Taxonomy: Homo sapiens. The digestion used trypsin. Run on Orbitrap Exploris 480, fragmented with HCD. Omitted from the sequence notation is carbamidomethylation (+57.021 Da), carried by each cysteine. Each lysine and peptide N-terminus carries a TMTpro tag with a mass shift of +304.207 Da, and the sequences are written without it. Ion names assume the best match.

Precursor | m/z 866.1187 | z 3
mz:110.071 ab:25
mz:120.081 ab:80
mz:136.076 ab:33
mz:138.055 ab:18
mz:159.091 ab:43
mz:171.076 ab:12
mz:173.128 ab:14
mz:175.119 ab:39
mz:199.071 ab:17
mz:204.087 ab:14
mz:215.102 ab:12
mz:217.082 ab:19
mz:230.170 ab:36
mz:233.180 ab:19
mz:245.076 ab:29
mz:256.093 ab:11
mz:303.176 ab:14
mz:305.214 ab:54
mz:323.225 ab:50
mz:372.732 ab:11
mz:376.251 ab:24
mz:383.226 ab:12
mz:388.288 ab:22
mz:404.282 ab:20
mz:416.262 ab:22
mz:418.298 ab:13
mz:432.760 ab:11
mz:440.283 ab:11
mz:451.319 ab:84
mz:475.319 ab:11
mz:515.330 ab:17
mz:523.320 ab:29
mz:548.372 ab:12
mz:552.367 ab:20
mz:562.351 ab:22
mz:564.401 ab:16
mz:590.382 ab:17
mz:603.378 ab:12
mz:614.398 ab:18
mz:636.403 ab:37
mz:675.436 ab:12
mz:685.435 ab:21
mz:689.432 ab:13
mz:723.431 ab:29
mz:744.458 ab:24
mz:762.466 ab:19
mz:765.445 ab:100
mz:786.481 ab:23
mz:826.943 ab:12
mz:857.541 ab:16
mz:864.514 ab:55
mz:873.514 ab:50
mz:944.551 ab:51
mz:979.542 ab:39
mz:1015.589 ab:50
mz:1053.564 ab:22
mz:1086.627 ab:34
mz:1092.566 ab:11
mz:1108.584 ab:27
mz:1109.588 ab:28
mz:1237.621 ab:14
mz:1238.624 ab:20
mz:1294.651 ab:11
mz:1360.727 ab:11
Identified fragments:
175.119 → y1 +R
303.176 → y3 +AG
416.262 → y4 +I
515.330 → y5 +V
614.398 → y6 +V
685.435 → y7 +A
786.481 → y8 +T
873.514 → y9 +S
944.551 → y10 +A
1015.589 → y11 +A
1086.627 → y12 +A
376.251 → b1 +A
523.320 → b2 +F
636.403 → b3 +L
765.445 → b4 +E
864.514 → b5 +V
979.542 → b6 +N[Deamidated]
1108.584 → b7 +E
1237.621 → b8 +E
1294.651 → b9 +G
199.071 → SE-H2O internal
215.102 → VN[Deamidated] internal
217.082 → SE internal
245.076 → N[Deamidated]E internal
120.081 → immonium F
305.214 → tag ion
1109.588 → b7 13C
1238.624 → b8 13C
Top hit: AFLEVN[Deamidated]EEGSEAAASTAVVIAGR
Reliability: 0.99
Molecular formula: C106[13C]7H183N27[15N]2O40 | Theoretical neutral mass: 2595.3353 Da | Error: -0.4 ppm | Matched intensity: 56% | Measured neutral mass: 2595.334 Da | Residues the ladder does not order: S10-E11, A21-G22